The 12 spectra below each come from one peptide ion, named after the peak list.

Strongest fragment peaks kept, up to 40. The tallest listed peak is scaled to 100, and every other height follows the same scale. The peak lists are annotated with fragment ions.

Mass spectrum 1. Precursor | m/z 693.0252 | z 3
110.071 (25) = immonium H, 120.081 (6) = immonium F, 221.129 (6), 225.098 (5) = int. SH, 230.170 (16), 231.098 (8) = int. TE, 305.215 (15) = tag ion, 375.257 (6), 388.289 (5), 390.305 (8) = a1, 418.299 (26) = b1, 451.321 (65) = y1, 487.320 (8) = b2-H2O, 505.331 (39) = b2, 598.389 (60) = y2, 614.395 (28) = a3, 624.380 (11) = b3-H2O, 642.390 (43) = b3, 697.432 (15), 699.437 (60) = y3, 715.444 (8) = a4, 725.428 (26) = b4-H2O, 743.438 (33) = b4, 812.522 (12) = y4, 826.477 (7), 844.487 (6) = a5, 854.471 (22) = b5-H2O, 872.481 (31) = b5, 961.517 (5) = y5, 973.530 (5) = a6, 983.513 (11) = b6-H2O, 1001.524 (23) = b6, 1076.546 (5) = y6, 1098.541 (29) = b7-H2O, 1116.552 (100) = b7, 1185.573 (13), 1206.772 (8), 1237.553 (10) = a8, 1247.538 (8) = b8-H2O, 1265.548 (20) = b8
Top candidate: [+304.2071]-ISHTEEDC[+45.9877]LTFK[+304.2071], probable, 90%
From protein: Complement C3 (C3, P01027)

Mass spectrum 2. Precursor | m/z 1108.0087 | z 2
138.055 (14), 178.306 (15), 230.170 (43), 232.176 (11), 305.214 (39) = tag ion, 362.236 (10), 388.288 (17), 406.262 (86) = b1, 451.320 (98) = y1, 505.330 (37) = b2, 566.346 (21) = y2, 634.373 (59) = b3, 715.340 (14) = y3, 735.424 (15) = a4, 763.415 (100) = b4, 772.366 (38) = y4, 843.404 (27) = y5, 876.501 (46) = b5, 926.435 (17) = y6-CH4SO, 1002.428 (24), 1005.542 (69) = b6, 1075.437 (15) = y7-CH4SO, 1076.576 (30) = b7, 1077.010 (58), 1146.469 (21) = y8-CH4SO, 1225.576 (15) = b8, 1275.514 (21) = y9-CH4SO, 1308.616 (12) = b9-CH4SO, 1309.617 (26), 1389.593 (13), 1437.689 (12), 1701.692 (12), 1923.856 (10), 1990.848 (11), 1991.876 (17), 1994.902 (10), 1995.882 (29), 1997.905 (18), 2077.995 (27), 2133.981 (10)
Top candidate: [+304.2071]-TVEEIEAC[+45.9877]M[+15.9949]AGC[+45.9877]DK[+304.2071], probable, 90%
From protein: Xaa-Pro dipeptidase (Pepd, Q11136)

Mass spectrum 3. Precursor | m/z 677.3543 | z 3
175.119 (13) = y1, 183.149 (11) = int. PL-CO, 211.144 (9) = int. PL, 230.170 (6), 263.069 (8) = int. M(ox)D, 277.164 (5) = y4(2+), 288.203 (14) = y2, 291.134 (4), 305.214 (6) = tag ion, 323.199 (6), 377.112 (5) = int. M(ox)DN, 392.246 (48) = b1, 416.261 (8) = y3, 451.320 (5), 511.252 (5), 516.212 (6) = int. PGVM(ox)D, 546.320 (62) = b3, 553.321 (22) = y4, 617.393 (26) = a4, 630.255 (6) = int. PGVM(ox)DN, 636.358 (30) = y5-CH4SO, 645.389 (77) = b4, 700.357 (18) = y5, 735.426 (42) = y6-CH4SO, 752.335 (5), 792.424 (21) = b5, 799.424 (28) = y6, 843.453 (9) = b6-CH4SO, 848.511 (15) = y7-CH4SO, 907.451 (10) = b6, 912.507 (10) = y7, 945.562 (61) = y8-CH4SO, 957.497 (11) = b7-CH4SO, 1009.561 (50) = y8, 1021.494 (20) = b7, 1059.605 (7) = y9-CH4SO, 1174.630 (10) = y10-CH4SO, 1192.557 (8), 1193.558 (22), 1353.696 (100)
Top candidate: (tmtpro)-SPGVM(ox)DNPLVM(ox)HQLR, secure, 99%
Formula: C80[13C]7H145N23[15N]2O26S2; Backbone bonds with an ion: 13 of 14; From protein: Myosin-7 (Myh7, Q91Z83)

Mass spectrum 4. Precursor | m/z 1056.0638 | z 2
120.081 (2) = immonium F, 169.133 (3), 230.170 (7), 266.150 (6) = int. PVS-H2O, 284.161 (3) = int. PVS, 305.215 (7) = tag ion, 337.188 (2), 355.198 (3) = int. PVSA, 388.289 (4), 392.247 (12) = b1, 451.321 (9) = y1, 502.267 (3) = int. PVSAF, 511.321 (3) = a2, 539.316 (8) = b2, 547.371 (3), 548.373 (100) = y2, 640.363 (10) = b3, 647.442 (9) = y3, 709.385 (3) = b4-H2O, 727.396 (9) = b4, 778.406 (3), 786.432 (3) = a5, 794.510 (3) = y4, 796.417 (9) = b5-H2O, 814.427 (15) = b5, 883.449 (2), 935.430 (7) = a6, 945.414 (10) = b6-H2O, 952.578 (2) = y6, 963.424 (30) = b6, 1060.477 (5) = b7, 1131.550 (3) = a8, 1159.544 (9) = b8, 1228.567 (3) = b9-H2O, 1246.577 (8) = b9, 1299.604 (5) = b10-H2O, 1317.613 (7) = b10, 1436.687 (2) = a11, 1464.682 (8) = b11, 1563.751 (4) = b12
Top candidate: [+304.2071]-SFTSSC[+45.9877]PVSAFVPK[+304.2071], probable, 90%
From protein: Oxaloacetate tautomerase FAHD1, mitochondrial (Fahd1, Q8R0F8)

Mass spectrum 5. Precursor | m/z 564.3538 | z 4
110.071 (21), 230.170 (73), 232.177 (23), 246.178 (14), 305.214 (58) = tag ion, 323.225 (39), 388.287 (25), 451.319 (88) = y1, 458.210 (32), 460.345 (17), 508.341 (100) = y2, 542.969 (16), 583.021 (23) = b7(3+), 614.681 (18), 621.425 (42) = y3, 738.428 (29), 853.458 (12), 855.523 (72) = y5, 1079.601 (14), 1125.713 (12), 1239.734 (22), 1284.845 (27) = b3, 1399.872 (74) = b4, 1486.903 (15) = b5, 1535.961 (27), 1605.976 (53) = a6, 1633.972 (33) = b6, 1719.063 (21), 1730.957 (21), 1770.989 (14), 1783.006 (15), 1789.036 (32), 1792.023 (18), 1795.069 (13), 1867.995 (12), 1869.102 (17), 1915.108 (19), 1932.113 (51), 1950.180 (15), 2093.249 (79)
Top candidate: (tmtpro)-K(tmtpro)K(tmtpro)DDSFLGK(tmtpro), secure, 99%
Formula: C78[13C]28H176N16[15N]8O27; Backbone bonds with an ion: 6 of 8; From protein: Alpha-parvin (Parva, Q9EPC1)

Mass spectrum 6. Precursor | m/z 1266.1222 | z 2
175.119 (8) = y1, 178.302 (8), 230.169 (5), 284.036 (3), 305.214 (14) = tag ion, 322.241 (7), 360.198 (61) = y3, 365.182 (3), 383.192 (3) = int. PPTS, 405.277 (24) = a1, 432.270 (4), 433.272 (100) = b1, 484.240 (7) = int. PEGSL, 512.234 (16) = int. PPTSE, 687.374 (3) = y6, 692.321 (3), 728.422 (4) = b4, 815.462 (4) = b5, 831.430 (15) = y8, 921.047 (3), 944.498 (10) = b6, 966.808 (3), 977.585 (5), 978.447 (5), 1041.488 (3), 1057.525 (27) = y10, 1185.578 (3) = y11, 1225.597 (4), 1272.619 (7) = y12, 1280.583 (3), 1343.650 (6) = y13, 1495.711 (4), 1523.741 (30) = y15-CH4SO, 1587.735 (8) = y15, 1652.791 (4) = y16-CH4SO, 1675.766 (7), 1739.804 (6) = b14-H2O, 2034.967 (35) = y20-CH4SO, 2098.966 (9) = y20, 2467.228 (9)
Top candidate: (tmtpro)-QPPTSEPM(ox)ASQPEGSLVDGQR, secure, 99%
Formula: C99[13C]7H172N28[15N]2O39S; Backbone bonds with an ion: 12 of 20; From protein: Spectrin beta chain (Sptbn2, Q68FG2)

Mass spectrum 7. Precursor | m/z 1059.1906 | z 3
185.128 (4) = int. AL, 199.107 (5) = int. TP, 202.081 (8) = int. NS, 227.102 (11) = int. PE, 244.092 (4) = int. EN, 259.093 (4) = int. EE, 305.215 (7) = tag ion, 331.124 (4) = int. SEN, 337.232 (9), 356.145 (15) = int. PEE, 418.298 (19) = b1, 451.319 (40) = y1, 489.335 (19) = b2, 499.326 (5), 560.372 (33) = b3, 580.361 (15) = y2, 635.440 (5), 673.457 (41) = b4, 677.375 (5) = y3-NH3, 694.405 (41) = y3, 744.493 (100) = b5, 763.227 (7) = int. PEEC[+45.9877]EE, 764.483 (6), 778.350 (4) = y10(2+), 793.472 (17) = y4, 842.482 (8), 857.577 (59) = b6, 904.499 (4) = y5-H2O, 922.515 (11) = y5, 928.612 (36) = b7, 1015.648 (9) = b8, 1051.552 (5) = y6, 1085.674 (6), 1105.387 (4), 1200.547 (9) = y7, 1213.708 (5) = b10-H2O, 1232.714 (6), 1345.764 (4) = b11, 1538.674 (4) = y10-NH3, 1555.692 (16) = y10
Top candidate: [+304.2071]-LAALALASSENSSTPEEC[+45.9877]EEVNEK[+304.2071], probable, 90%
From protein: Nucleolar protein 56 (Nop56, Q9D6Z1)

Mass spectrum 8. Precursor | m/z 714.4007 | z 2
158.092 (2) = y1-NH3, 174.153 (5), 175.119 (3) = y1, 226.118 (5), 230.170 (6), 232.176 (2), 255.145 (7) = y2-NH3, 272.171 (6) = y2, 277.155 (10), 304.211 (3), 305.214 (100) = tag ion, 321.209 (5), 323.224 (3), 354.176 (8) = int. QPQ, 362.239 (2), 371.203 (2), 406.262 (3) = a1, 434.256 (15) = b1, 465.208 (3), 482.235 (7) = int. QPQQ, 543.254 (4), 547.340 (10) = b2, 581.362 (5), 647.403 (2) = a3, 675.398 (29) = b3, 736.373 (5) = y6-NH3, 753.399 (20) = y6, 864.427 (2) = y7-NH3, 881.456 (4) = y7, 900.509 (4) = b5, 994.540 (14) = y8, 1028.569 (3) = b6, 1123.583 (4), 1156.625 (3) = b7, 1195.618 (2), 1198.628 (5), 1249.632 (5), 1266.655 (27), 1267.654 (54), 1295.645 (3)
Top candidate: (tmtpro)-ELQPQQQPR, secure, 99%
Formula: C55[13C]7H103N17[15N]2O19; Backbone bonds with an ion: 7 of 8; From protein: Afadin (Afdn, Q9QZQ1)

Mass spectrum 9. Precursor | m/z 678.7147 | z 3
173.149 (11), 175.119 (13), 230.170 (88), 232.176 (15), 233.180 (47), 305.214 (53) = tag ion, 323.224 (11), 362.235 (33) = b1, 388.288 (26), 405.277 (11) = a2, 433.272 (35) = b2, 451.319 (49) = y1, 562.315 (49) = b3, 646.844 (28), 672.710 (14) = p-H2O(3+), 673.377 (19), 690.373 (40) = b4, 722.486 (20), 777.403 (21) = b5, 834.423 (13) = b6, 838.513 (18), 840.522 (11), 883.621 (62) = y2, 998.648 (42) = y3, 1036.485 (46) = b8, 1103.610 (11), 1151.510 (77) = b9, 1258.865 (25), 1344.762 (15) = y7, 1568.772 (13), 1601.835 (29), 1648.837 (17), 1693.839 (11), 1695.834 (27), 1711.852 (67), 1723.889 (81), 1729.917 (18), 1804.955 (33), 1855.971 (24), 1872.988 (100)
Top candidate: (tmtpro)-GAEQSGSDDK(tmtpro)K(tmtpro), secure, 99%
Formula: C67[13C]21H147N17[15N]6O30; Backbone bonds with an ion: 9 of 10; From protein: Acyl-CoA-binding domain-containing protein 5 (Acbd5, Q5XG73)

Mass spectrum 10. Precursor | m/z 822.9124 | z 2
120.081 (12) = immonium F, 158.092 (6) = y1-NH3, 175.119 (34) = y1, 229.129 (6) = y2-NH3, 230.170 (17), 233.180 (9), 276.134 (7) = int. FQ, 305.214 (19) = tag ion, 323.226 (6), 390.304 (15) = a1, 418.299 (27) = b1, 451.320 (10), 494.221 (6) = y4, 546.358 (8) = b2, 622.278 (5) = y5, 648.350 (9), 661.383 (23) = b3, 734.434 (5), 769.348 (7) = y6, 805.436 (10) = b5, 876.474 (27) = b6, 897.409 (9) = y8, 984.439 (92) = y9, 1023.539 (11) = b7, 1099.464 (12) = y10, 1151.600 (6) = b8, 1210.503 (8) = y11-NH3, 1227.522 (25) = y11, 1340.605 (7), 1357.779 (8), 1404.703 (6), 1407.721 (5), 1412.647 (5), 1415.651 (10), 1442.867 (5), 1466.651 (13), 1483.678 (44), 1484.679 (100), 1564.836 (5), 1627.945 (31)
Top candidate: [+304.2071]-LQDSGAFQC[+45.9877]VAR, probable, 90%
From protein: Inactive tyrosine-protein kinase 7 (Ptk7, Q8BKG3)

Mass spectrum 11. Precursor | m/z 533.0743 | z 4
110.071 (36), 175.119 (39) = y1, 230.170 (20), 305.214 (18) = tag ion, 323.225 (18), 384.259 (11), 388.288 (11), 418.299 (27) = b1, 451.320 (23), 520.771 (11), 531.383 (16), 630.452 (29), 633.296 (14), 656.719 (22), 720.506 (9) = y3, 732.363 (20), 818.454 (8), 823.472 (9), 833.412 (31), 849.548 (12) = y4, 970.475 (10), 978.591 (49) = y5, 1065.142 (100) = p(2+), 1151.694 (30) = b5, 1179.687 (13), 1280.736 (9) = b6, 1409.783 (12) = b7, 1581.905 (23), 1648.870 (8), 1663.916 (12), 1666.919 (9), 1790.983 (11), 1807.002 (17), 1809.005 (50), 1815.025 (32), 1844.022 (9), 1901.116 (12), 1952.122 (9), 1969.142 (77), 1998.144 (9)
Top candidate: (tmtpro)-IEGK(tmtpro)DEEIK(tmtpro)R, secure, 99%
Formula: C75[13C]21H164N18[15N]6O28; Backbone bonds with an ion: 5 of 9; From protein: Leucine zipper protein 1 (Luzp1, Q8R4U7)

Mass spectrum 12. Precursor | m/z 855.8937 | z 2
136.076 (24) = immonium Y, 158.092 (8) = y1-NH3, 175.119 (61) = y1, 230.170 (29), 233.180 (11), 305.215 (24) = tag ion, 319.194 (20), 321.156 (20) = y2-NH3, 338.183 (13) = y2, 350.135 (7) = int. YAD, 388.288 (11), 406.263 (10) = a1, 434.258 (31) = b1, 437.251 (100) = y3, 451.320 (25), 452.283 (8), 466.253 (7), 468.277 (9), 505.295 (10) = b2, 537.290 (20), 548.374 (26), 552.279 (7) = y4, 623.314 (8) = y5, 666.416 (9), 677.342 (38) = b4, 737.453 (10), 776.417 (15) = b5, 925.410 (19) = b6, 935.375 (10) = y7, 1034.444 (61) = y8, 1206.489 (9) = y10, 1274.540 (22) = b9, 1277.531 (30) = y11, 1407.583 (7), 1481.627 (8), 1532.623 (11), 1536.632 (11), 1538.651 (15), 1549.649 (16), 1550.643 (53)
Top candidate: [+304.2071]-EAGDVC[+45.9877]YADVYR, probable, 90%
From protein: Serine/arginine-rich splicing factor 1 (Srsf1, Q6PDM2)

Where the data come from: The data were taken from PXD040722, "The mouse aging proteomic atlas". The specimen is from Mus musculus. Digestion enzyme: trypsin. Note that the instrument was Orbitrap Fusion Lumos.